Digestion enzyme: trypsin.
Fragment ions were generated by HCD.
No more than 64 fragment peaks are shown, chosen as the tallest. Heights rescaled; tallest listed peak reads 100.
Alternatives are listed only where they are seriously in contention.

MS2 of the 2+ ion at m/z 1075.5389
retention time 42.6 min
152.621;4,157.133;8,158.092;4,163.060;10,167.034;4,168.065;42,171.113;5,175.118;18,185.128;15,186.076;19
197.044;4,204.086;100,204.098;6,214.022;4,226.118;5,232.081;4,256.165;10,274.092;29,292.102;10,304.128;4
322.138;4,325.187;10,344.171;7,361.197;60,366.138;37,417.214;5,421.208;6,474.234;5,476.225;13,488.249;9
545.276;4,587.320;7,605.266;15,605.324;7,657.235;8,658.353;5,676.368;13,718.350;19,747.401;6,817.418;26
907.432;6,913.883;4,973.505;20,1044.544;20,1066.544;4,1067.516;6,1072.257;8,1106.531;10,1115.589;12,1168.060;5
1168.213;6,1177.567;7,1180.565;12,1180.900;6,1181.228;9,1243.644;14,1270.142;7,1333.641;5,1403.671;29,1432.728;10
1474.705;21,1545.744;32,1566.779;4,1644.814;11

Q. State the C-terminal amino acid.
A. Arginine (R)

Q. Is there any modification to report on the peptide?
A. Yes, modified as follows: carbamidomethylation on C9.

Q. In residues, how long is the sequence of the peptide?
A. 20 residues in total.

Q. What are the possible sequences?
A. ALASYVAAC(+57.02)QAAGVVIEDWR
Confidence in the match: 0.99

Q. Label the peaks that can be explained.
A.
- 157.133: a2
- 158.092: y1-NH3
- 171.113: internal-VA
- 175.118: y1
- 185.128: b2
- 256.165: b3
- 304.128: internal-ASY-H2O
- 322.138: internal-ASY
- 325.187: b4-H2O
- 344.171: y2-NH3
- 361.197: y2
- 421.208: internal-ASYV
- 476.225: y3
- 488.249: b5-H2O
- 587.320: b6-H2O
- 605.266: y4
- 605.324: b6
- 658.353: b7-H2O
- 676.368: b7
- 718.350: y5
- 747.401: b8
- 817.418: y6
- 907.432: b9
- 973.505: y8
- 1044.544: y9
- 1106.531: b11
- 1115.589: y10
- 1177.567: b12
- 1243.644: y11
- 1333.641: b14
- 1403.671: y12
- 1432.728: b15
- 1474.705: y13
- 1545.744: y14
- 1644.814: y15

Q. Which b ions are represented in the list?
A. b2, b3, b6, b7, b8, b9, b11, b12, b14 and b15.

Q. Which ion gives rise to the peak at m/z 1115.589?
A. The signal at m/z 1115.589 corresponds to y10, namely the last 10 residues (AAGVVIEDWR), charge 1+.